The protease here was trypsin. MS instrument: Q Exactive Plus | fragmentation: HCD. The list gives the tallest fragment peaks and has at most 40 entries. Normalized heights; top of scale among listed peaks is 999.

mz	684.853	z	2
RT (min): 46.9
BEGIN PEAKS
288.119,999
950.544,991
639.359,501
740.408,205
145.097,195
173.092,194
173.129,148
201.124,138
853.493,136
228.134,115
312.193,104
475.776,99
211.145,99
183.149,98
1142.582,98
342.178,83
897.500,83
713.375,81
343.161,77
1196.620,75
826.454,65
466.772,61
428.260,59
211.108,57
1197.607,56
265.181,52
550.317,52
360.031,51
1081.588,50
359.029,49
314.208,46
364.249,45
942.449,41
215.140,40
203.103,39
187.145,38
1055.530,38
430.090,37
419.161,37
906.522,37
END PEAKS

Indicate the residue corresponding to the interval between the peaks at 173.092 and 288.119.
The residue matching the gap of 115.027 is aspartate (D), residue mass 115.027.

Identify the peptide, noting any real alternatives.
TADMPLTPNPVGR
How sure: 0.99

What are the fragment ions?
y4: 428.260
y6: 639.359
y7: 740.408
y8: 853.493
y9: 950.544
y9^2: 475.776
y10: 1081.588
y11: 1196.620
b2: 173.092
b3: 288.119
b4: 419.161
y9-H2O^2: 466.772
a2: 145.097
PL-CO internal: 183.149
LT-CO internal: 187.145
PL internal: 211.145
LT internal: 215.140
PLT internal: 312.193

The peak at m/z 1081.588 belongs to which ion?
You are looking at y10 at m/z 1081.588, which corresponds to the last 10 residues (MPLTPNPVGR), charge 1+.

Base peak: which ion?
The ion observed at m/z 288.119 is b3. It represents the first 3 residues (TAD), charge 1+.